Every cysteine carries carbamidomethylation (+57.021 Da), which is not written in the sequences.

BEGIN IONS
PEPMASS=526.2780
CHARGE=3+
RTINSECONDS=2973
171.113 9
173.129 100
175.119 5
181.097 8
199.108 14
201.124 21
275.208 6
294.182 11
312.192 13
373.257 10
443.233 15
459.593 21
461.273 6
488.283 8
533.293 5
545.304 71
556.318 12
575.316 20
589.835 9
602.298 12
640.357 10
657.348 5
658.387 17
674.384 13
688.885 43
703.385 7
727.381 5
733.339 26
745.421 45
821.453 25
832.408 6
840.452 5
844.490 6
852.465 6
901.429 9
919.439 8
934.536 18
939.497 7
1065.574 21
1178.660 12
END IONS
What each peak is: 545.304 is y5 | 745.421 is y7 | 733.339 is b7 | 658.387 is y6 | 602.298 is b6 | 373.257 is y3 | 901.429 is b9-18 | 488.283 is y4 | 919.439 is b9 | 832.408 is b8 | 844.490 is y8 | 175.119 is y1
Assignment: DKGMIGMVSIGDVVR
P(correct): 99%
Modified residues: none
Calculated mass: 1575.8113 Da
Matched intensity: 33%
Order not shown by the fragments: D1-G6
Another precursor seems to contribute: SIPTIMIFVNGEKK/3 at m/z 526.30, with 201.124 is b2 | 275.208 is y2 | 461.273 is y4 | 575.316 is y5 | 674.384 is y6 | 821.453 is y7 | 934.536 is y8 | 1065.574 is y9 | 1178.660 is y10

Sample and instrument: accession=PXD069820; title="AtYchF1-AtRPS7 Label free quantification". Sample source (organism): Arabidopsis thaliana. Experimental condition: material: whole seedlings; time: 11 days old. The digest was prepared with trypsin. Spectra from Orbitrap Fusion Lumos, fragmentation method HCD.